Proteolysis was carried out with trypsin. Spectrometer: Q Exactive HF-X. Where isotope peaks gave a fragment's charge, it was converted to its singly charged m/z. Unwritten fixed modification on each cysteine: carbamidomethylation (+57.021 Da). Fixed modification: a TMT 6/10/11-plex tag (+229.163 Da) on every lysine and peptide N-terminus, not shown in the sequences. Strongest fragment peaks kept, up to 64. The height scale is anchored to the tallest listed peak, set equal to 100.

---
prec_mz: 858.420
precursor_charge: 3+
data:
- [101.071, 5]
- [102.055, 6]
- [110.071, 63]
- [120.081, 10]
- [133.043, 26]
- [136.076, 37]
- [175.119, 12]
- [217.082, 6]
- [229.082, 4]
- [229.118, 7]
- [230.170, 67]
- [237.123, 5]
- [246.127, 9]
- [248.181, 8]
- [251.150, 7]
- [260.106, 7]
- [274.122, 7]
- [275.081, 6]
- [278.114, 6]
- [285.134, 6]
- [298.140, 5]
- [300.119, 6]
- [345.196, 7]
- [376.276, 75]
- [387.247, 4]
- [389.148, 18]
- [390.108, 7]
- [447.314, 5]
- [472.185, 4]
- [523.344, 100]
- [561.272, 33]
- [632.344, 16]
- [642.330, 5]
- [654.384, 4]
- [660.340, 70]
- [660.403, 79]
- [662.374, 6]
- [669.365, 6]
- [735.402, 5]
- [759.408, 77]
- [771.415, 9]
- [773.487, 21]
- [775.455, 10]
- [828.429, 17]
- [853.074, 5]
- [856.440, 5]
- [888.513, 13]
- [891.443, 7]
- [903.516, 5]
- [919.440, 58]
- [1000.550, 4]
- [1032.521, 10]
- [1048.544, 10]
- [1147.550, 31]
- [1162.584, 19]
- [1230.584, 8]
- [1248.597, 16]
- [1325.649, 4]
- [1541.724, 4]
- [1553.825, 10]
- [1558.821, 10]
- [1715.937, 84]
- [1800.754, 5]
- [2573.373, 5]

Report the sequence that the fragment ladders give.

For the precursor at m/z 858.420 in charge state 3+, the neutral mass is 2572.238 Da.

Take water plus a proton (19.018) as the start and read the y series from the C-terminus:
y1 376.276: +357.258 = K(+229.16)
y2 523.344: +147.068 = F
y3 660.403: +137.059 = H
y4 773.487: +113.084 = L/I
y5 888.513: +115.026 = D
y6 1048.544: +160.031 = C(+57.02)
y7 1162.584: +114.040 = N
y8 1325.649: +163.065 = Y
y10 1541.724: +216.075 = possibly D + T, or E + S (order not shown)
Remainder from the last y ion to MH+: 1031.52 = unidentified residues

b-ion ladder, read starting at the N-terminus, from a single proton (1.007):
b1 345.196: +344.189 = D with the terminal +229.16
b3 561.272: +216.076 = possibly D + T, or E + S (order not shown)
b4 660.340: +99.068 = V
b5 759.408: +99.068 = V
b6 919.440: +160.032 = C(+57.02)
b7 1032.521: +113.081 = L/I
b8 1147.550: +115.029 = D
b9 1248.597: +101.047 = T
b(n) 1800.754: +552.157 = unidentified residues

Result: D[216.076]VVCLDTYNCDLHFK, incomplete where a mass is shown. L stands for leucine or isoleucine, which have the same mass.

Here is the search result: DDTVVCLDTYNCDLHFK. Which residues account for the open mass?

Gap 216.076 -> DT (216.075)
The peptide's calculated mass is 2572.234 Da.

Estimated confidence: firm
Assignments:
376.276	y1
523.344	y2
660.403	y3
773.487	y4
387.247	y4^2
888.513	y5
1048.544	y6
1162.584	y7
1325.649	y8
1541.724	y10
345.196	b1
561.272	b3
660.340	b4
759.408	b5
919.440	b6
1032.521	b7
1147.550	b8
1248.597	b9
1800.754	b13
642.330	b4-H2O
1230.584	b9-H2O
632.344	a4
891.443	a6
217.082	int(DT)
229.118	int(LD)
246.127	int(CL-CO)
251.150	int(LH)
260.106	int(VC)
274.122	int(CL)
275.081	int(NC)
278.114	int(YN)
285.134	int(HF)
389.148	int(CLD)
390.108	int(NCD)
110.071	immonium H
120.081	immonium F
133.043	immonium C(cam)
136.076	immonium Y
230.170	whole tag